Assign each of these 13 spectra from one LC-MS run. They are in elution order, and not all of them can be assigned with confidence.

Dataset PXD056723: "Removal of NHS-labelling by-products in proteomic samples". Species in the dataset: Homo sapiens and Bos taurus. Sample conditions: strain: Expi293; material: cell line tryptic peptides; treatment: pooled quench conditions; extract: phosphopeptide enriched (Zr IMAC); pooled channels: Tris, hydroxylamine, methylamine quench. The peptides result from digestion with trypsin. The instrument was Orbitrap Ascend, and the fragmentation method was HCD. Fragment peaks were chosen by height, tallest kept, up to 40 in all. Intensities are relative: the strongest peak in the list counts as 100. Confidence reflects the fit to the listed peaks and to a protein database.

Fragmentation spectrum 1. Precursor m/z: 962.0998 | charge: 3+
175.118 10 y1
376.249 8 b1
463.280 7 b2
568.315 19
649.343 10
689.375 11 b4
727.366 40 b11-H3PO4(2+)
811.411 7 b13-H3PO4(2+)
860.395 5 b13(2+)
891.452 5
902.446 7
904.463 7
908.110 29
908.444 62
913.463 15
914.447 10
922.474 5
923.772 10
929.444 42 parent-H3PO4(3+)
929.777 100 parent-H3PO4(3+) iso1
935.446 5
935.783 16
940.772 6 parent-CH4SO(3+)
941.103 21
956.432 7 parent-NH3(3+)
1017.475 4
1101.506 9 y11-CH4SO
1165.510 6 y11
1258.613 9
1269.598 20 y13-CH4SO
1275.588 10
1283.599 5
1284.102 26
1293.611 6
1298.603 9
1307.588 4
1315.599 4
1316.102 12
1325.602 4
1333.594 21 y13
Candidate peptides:
#1 (tmtpro)-ASPEPQRENAS(ph)PAPGTTAEEAM(ox)SR	0.90
Chemical formula: C108[13C]7H188N33[15N]2O47PS; Share of listed intensity explained: 49%; Source protein: Large proline-rich protein BAG6 (BAG6, P46379); Location: 963-986

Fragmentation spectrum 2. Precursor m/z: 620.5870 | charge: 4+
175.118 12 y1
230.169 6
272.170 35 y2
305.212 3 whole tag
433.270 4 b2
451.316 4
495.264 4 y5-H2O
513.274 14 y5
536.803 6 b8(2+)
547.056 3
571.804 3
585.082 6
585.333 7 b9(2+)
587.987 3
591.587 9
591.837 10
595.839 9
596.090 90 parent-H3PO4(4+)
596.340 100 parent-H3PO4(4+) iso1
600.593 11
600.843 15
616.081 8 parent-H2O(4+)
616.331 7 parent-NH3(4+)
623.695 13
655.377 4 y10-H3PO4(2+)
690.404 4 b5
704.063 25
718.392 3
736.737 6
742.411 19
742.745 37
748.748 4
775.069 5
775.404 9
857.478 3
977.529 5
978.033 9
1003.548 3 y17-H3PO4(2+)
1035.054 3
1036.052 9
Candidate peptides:
#1 (tmtpro)-AGLGSPERPPK(tmtpro)TS(ph)PGSPR	0.80
#2 (tmtpro)-AGLGSPERPPK(tmtpro)T(ph)SPGSPR	0.05
Localization is not certain.
Source protein: Coiled-coil domain-containing protein 86 (CCDC86, Q9H6F5); Location: 54-71

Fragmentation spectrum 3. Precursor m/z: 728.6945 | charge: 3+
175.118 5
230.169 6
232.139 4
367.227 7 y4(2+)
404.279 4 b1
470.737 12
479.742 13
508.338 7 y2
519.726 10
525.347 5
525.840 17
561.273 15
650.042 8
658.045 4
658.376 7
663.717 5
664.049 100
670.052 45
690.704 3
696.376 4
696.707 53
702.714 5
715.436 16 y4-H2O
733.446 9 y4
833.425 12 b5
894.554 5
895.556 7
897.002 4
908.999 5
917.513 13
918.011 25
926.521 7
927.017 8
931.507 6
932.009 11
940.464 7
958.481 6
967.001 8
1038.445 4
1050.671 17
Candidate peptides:
#1 (tmtpro)-VNDAEPGS(ph)PEAPQGK(tmtpro)	0.90
Chemical formula: C78[13C]14H149N20[15N]4O34P; Share of listed intensity explained: 11%; Source protein: ATP-dependent RNA helicase DDX51 (DDX51, Q8N8A6); Location: 76-90

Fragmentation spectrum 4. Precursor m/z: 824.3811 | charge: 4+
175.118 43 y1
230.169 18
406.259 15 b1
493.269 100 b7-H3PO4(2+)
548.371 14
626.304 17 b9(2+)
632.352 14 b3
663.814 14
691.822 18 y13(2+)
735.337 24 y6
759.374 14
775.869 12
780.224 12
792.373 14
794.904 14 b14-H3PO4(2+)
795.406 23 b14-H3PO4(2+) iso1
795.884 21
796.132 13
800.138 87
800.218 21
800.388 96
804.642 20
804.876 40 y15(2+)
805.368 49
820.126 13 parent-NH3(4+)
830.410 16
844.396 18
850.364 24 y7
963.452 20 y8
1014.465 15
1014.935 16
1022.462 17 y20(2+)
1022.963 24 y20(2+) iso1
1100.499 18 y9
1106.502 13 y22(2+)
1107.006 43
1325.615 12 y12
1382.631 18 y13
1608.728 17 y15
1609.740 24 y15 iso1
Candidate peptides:
#1 (tmtpro)-TPEGRAS(ph)PAPGSGHPEGPGAHLDMNSLDR	0.90
Chemical formula: C128[13C]7H214N41[15N]2O49PS; Share of listed intensity explained: 50%; Source protein: Mitochondrial import receptor subunit TOM70 (TOMM70, O94826); Location: 85-113

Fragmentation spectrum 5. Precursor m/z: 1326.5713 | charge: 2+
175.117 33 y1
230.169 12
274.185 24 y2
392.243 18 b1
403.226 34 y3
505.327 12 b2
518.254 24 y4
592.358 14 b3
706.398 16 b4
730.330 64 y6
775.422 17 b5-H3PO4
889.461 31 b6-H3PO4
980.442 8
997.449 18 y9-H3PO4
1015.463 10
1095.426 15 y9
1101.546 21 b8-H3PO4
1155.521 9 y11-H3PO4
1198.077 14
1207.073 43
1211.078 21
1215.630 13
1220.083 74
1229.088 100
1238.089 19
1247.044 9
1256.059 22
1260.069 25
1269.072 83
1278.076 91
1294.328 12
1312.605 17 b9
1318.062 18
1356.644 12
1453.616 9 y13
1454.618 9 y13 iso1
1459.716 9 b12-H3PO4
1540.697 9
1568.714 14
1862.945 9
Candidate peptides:
#1 (tmtpro)-SLSNS(ph)NPDISGTPTS(ph)PDDEVR	0.95
Chemical formula: C96[13C]7H169N27[15N]2O48P2; Share of listed intensity explained: 39%

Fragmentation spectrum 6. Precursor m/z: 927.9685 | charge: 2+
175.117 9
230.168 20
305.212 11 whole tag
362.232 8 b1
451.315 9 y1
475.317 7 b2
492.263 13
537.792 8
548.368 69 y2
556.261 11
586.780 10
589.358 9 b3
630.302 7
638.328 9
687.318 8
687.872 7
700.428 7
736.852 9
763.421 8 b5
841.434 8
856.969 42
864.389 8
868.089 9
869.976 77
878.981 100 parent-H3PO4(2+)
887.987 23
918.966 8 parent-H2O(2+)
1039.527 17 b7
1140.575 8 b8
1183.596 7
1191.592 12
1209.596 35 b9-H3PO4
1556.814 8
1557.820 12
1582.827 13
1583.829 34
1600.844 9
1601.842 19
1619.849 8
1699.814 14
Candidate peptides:
#1 (tmtpro)-GLNSSFETS(ph)PK(tmtpro)	0.99
Chemical formula: C66[13C]14H130N15[15N]4O28P; Share of listed intensity explained: 41%; Source protein: Serine/threonine-protein kinase VRK3 (VRK3, Q8IV63); Location: 51-61

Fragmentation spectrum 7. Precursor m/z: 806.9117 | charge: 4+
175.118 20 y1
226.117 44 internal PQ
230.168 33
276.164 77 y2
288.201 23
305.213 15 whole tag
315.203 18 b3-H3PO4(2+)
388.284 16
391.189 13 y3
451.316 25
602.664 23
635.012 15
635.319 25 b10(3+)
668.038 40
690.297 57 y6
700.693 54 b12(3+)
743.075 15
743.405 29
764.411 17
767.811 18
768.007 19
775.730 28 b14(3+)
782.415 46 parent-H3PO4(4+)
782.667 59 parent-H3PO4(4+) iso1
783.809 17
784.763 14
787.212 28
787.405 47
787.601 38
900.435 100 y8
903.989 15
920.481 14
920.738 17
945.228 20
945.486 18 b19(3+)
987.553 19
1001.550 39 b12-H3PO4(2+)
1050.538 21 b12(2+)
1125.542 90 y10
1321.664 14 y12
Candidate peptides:
#1 (tmtpro)-RVS(ph)EVEEEK(tmtpro)EPVPQPLPSDDTR	0.90
Chemical formula: C123[13C]14H225N32[15N]4O50P; Share of listed intensity explained: 59%; Source protein: U4/U6.U5 tri-snRNP-associated protein 1 (SART1, O43290); Location: 446-467

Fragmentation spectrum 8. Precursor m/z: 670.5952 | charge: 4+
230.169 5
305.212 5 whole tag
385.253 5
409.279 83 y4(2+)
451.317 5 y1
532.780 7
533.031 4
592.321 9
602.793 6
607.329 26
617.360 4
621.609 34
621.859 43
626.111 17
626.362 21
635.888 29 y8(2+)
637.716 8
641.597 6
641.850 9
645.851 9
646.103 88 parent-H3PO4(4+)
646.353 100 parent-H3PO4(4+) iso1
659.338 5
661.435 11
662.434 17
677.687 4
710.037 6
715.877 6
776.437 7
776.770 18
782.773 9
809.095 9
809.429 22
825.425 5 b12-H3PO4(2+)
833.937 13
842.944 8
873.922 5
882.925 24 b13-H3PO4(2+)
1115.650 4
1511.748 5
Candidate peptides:
#1 (tmtpro)-T(ph)QLSQGRSS(ph)PQLDPLRK(tmtpro)	0.30
#2 (tmtpro)-TQLS(ph)QGRSS(ph)PQLDPLRK(tmtpro)	0.25
#3 (tmtpro)-TQLSQGRS(ph)S(ph)PQLDPLRK(tmtpro)	0.20
#4 (tmtpro)-T(ph)QLS(ph)QGRSSPQLDPLRK(tmtpro)	0.05
Localization is not certain.

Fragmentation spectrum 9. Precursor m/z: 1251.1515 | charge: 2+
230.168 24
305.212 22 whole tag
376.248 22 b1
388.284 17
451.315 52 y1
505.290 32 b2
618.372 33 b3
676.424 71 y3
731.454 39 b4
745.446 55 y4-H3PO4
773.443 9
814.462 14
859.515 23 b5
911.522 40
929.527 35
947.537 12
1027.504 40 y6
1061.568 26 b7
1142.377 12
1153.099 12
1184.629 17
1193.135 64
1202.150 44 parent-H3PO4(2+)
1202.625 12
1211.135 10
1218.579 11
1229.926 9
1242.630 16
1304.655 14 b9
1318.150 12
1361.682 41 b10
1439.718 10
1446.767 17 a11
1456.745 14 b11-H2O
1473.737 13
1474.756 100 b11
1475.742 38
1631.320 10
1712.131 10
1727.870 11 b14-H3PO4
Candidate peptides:
#1 (tmtpro)-AELLQSDENGIPSS(ph)PQK(tmtpro)	0.90
Chemical formula: C92[13C]14H176N23[15N]4O39P; Share of listed intensity explained: 62%; Source protein: Equilibrative nucleoside transporter 2 (SLC29A2, Q14542); Location: 239-255

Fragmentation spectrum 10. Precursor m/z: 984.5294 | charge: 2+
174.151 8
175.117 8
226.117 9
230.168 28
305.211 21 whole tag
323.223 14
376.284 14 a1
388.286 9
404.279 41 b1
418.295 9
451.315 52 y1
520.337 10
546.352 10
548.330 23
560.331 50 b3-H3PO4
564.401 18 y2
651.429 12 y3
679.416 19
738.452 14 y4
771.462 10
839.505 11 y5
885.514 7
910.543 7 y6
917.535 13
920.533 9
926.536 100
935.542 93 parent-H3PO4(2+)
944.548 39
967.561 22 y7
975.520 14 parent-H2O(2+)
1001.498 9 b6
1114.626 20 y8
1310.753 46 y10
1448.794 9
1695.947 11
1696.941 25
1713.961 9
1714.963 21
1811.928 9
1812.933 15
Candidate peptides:
#1 (tmtpro)-VSS(ph)PVFGATSSIK(tmtpro)	0.95
Chemical formula: C73[13C]14H145N16[15N]4O28P; Share of listed intensity explained: 51%; Source protein: DNA endonuclease RBBP8 (RBBP8, Q99708); Location: 325-337

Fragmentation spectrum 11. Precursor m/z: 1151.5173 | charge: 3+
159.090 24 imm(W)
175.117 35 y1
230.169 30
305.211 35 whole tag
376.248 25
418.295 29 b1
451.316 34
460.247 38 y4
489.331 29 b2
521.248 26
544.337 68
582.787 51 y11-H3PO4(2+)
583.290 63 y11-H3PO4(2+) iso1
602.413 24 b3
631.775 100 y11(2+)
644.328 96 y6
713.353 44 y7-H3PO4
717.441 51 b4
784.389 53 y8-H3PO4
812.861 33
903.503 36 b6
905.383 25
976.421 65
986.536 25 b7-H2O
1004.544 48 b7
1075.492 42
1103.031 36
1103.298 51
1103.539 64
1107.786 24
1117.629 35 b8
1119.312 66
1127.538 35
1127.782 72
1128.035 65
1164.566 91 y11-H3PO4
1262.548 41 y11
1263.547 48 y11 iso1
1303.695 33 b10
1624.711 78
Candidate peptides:
#1 (tmtpro)-LALDGETLGEEEQEDEQPPWAS(ph)PSPTSR	0.95
Chemical formula: C138[13C]7H224N35[15N]2O58P; Share of listed intensity explained: 55%; Source protein: Protein scribble homolog (SCRIB, Q14160); Location: 1416-1443

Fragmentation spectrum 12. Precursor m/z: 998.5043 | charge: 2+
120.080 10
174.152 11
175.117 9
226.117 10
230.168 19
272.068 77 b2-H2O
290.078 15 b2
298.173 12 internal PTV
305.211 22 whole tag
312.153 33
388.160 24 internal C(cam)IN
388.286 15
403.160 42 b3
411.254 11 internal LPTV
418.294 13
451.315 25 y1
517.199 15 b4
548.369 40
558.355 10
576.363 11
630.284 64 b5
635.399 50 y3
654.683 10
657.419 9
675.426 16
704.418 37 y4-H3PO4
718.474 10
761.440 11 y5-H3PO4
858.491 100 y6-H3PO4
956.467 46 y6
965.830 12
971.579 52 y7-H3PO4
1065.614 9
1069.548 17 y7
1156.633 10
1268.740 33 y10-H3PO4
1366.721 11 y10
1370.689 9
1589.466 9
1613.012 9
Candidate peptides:
#1 (ac)-SC(cam)INLPTVLPGS(ph)PSK(tmtpro)	0.98
Chemical formula: C78[13C]7H144N19[15N]2O29PS; Share of listed intensity explained: 70%; Source protein: Thymidine kinase, cytosolic (TK1, P04183); Location: 2-16

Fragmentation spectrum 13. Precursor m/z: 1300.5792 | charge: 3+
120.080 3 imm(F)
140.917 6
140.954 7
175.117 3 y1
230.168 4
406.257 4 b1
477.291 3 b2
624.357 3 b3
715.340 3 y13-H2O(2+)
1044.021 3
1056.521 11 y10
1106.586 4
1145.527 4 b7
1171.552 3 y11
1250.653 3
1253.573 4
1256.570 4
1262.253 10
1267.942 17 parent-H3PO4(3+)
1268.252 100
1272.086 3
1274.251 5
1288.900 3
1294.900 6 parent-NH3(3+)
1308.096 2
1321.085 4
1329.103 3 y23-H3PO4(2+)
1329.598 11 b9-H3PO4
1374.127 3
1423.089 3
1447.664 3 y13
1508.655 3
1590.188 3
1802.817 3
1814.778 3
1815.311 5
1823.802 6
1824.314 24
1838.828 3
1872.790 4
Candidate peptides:
#1 (tmtpro)-TAFYNEDDS(ph)EEEQRQLLFEDTSLTFGTSSR	0.90
Chemical formula: C158[13C]7H249N40[15N]2O65P; Share of listed intensity explained: 25%